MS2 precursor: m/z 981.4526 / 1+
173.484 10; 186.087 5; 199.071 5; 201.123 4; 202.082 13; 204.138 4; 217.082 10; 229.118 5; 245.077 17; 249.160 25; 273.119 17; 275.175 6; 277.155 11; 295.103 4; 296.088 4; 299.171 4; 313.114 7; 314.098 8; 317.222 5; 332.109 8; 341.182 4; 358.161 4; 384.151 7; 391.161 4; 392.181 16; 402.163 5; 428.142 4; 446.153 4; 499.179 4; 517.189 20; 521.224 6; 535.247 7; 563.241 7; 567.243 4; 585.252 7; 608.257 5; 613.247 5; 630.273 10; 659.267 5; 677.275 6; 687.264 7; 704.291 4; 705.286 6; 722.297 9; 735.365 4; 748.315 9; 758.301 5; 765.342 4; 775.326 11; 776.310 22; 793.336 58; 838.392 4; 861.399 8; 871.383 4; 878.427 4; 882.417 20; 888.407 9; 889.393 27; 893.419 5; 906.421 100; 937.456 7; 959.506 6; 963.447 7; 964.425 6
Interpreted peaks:
b2 +YL 277.16
b3 +D 392.18
b4 +E 521.22
b5 +S 608.26
b6 +N 722.30
b7 +A 793.34
b8 +L 906.42
b6-H2O 704.29
b7-H2O 775.33
b7-NH3 776.31
b8-H2O 888.41
b8-NH3 889.39
a2 249.16
a7 765.34
a8 878.43
precursor-H2O 963.45
precursor-NH3 964.43
NA internal 186.09
ES-H2O internal 199.07
LD-CO internal 201.12
SN internal 202.08
ES internal 217.08
LD internal 229.12
DE internal 245.08
SNA internal 273.12
NAL internal 299.17
DES-H2O internal 314.10
DES internal 332.11
LDE internal 358.16
ESNA internal 402.16
DESN internal 446.15
Sequence: YLDESNALG (prob. 0.99)
Monoisotopic mass: 980.4451 Da
Precursor mass error: +0.2 ppm
Explained intensity: 67%
Backbone bonds with an ion: 7 of 8
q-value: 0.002
From protein: General transcription factor IIH subunit 5 (GTF2H5, Q6ZYL4)
Organism: Homo sapiens
Precursor neutral mass: 980.445 Da
Order not fixed by the main ion series: Y1-L2

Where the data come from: Sample organism: Homo sapiens. Sample details: run type: fraction series; strain: SK-N-MC expressing HLA-A*02:01; material: cells; health: Ewing sarcoma; treatment: untreated; extract: HLA class I peptides (bb7.2 immunoprecipitation); fraction: 4. Prep note: protease digestion skipped. The experiment used Orbitrap Fusion as its mass spectrometer.